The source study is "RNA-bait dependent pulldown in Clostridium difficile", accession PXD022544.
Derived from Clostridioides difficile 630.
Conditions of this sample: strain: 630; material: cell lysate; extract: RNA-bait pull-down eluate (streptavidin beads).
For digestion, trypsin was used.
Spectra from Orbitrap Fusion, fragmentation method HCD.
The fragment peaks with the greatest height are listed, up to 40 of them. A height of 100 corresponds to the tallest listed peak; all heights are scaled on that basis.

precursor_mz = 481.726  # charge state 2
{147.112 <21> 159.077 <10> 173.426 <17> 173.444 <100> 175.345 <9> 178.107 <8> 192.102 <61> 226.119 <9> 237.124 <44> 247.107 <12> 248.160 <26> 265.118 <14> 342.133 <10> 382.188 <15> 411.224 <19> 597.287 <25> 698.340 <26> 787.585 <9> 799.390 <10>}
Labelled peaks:
147.11 y1 +K
248.16 y2 +T
411.22 y3 +Y
597.29 y5 +DA
698.34 y6 +T
799.39 y7 +T
265.12 b2 +YT
247.11 b2-H2O
237.12 a2
Leading candidate: YTTDAYTK
Est. probability: 0.99
Modifications: none; Chemical formula: C43H63N9O16; Intensity explained: 44%; Backbone bonds with an ion: 6 of 7; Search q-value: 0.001; Protein: Alpha-subunit of electron transfer flavoprotein (etfA1, Q188I8); Position in protein: 81-88; Order taken from the database: D4-A5